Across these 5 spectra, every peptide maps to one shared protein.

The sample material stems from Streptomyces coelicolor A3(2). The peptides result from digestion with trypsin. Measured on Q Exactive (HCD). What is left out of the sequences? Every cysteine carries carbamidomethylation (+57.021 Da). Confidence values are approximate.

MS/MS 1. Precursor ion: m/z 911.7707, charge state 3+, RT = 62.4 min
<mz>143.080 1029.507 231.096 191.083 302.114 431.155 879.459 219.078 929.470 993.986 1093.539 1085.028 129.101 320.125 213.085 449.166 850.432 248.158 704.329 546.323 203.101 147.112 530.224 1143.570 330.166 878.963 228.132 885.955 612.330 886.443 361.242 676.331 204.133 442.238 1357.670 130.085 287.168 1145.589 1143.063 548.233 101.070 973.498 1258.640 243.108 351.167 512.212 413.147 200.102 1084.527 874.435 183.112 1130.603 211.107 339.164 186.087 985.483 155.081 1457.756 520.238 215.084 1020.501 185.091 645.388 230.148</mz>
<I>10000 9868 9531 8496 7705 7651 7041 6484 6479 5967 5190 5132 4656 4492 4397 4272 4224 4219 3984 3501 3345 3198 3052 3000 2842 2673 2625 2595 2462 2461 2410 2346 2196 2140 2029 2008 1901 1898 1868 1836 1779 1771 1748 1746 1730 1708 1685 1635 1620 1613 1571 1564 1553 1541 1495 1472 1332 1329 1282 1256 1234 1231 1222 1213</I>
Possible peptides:
1) SMTEVQAESAGNAAQQAEREVGQLTK: 0.99
Peaks accounted for: {"imm Q": 101.070, "y1-H2O": 129.101, "y1-NH3": 130.085, "internal AA": 143.080, "y1": 147.112, "internal NA": 186.087, "a2": 191.083, "internal QA": 200.102, "internal TE-CO": 203.101, "internal TE-H2O": 213.085, "b2": 219.078, "internal VQ": 228.132, "y2-H2O": 230.148, "internal TE": 231.096, "internal AGN": 243.108, "y2": 248.158, "b3-H2O": 302.114, "b3": 320.125, "internal TEV": 330.166, "y3": 361.242, "b4-H2O": 431.155, "b4": 449.166, "a5": 520.238, "b5-H2O": 530.224, "y5": 546.323, "b5": 548.233, "y6": 645.388, "y16++": 850.432, "y17++": 885.955, "y18++": 929.470, "y19-NH3++": 985.483, "y19++": 993.986, "y20-H2O++": 1020.501, "y20++": 1029.507, "y21-H2O++": 1084.527, "y21-NH3++": 1085.028, "y21++": 1093.539, "y10": 1130.603, "y22++": 1143.063, "y22++ iso1": 1143.570, "y13": 1457.756}
Another precursor seems to contribute: GRLDFDAVVATPDLM[Oxidation]GK [z=2] - y2 204.133, y3 351.167, b4 442.238, y6 676.331, b6 704.329, b8 874.435, b9 973.498, b11 1145.589, b13 1357.670

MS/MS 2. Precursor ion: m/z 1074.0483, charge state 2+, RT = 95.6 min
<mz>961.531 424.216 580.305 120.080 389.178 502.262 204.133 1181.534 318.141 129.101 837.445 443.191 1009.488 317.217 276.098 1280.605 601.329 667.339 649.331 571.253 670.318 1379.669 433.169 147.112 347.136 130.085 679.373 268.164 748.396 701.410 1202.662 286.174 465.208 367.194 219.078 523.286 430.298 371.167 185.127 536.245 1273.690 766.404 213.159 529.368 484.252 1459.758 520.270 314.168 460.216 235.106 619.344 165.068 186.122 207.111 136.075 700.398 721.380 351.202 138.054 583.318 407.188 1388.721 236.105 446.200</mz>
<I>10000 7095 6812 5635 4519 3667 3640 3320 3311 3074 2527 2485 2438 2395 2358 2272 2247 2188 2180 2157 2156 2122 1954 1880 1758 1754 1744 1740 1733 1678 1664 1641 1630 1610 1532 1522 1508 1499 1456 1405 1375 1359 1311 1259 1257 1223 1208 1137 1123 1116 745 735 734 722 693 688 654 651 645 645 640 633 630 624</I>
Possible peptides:
1) ELAM[Oxidation]QVADALQPYGDVLGLK: 0.95
Peaks accounted for: {"y1-H2O": 129.101, "y1-NH3": 130.085, "imm Y": 136.075, "y1": 147.112, "a3": 286.174, "b3": 314.168, "y3": 317.217, "internal PYG": 318.141, "internal AM[Oxidation]Q": 347.136, "internal QPY": 389.178, "y4": 430.298, "internal PYGD": 433.169, "b4-H2O": 443.191, "internal AM[Oxidation]QV": 446.200, "internal LAM[Oxidation]Q": 460.216, "internal LQPY": 502.262, "y5": 529.368, "b5-H2O": 571.253, "b6-H2O": 670.318, "y7": 701.410, "y14-H2O++": 721.380, "y9": 961.531, "y11": 1202.662, "y12": 1273.690, "y13": 1388.721, "y14": 1459.758}
Another precursor seems to contribute: FSFTALVVVGDGDGTVGVGYGK [z=2] - y2 204.133, b2 235.106, y3 367.194, y4 424.216, y5 523.286, y6 580.305, b6 667.339, y7 679.373, b7 766.404, y11 1009.488, y13 1181.534, y14 1280.605, y15 1379.669

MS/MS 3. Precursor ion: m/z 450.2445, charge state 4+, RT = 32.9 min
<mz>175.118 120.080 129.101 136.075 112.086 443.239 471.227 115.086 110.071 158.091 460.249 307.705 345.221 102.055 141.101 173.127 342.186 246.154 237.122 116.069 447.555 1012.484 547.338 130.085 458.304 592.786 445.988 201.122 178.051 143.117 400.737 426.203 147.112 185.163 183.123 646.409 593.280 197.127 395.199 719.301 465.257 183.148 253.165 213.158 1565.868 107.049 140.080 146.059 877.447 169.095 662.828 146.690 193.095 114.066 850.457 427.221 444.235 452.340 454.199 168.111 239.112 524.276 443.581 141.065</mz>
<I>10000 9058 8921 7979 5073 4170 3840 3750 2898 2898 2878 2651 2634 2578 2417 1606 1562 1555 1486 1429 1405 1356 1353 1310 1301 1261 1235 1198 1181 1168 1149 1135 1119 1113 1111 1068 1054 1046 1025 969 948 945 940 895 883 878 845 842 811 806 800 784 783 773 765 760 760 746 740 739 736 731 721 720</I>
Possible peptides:
1) RANELREEADRLVAR: 0.99
Peaks accounted for: {"imm E": 102.055, "imm R-NH3": 112.086, "y1-NH3": 158.091, "y1": 175.118, "y2": 246.154, "y5++": 307.705, "b3": 342.186, "y3": 345.221, "y7++": 400.737, "parent-NH3++++": 445.988, "b11+++": 447.555, "b4-NH3": 454.199, "y4": 458.304, "y8++": 465.257, "b4": 471.227, "y13+++": 524.276, "b10++": 592.786}

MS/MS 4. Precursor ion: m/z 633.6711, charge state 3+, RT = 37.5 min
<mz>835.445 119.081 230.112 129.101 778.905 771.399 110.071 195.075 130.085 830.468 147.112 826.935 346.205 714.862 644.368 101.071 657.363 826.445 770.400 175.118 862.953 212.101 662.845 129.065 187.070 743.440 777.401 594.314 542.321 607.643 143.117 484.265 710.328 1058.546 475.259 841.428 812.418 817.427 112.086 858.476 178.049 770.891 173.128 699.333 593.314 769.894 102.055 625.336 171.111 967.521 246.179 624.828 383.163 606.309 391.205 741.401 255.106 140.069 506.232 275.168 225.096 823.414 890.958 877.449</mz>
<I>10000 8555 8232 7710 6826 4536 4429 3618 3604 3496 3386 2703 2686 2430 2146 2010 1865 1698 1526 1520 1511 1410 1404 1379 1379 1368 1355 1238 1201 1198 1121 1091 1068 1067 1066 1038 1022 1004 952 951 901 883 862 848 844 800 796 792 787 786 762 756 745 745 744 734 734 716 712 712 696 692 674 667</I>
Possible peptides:
1) TQLGADRVAEQLRDAGAK: 0.99
Peaks accounted for: {"imm Q": 101.071, "imm E": 102.055, "imm R-NH3": 112.086, "internal GA": 129.065, "y1-H2O": 129.101, "y1-NH3": 130.085, "internal LG-CO": 143.117, "y1": 147.112, "internal LG": 171.111, "b2-H2O": 212.101, "b2": 230.112, "y3": 275.168, "y4": 346.205, "y12++": 657.363, "y15-H2O++": 769.894, "b14++": 777.401, "y15++": 778.905, "y16-H2O++": 826.445, "y16-NH3++": 826.935, "y16++": 835.445, "b16++": 841.428, "y8": 858.476, "y17-NH3++": 890.958, "y10": 1058.546}
Another precursor seems to contribute: EGIHSVGELVAR [z=2] - y1 175.118, b2 187.070, y6 644.368, y7 743.440, y8 830.468, y9 967.521

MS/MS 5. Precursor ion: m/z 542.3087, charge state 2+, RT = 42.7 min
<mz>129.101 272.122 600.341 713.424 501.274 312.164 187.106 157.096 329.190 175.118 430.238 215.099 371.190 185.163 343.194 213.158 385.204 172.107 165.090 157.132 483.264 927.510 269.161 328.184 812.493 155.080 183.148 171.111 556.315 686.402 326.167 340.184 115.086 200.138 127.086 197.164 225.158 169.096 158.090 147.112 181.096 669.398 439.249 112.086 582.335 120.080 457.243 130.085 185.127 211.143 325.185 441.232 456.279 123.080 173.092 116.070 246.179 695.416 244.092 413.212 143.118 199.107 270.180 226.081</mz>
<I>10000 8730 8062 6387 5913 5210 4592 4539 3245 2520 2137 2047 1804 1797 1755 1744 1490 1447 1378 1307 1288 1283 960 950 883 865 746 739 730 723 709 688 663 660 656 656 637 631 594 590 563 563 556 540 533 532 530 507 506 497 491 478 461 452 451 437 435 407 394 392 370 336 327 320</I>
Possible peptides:
1) GVDVLVATPGR: 0.99
Peaks accounted for: {"imm R-NH3": 112.086, "internal PG-CO": 127.086, "a2": 129.101, "internal VA-CO": 143.118, "internal PG": 155.080, "b2": 157.096, "y1-NH3": 158.090, "internal VA": 171.111, "internal AT": 173.092, "y1": 175.118, "internal TP-H2O": 181.096, "internal VL-CO": 185.163, "internal VD-CO": 187.106, "internal TP": 199.107, "internal VL": 213.158, "internal VD": 215.099, "b3": 272.122, "y3-NH3": 312.164, "internal DVL": 328.184, "y3": 329.190, "a4": 343.194, "b4": 371.190, "y4-NH3": 413.212, "y4": 430.238, "y5-H2O": 483.264, "y5": 501.274, "y6-H2O": 582.335, "y6": 600.341, "y7-H2O": 695.416, "y7": 713.424, "y8": 812.493, "y9": 927.510}

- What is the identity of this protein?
  ATP-dependent RNA helicase (SCO4096, Q9RKJ0).

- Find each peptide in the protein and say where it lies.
  ELAMQVADALQPYGDVLGLK (143-162), GVDVLVATPGR (182-192), TQLGADRVAEQLRDAGAK (309-326), SMTEVQAESAGNAAQQAEREVGQLTK (446-471), RANELREEADRLVAR (479-493).

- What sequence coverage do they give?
  Sequence coverage: 90/740 residues, 12%.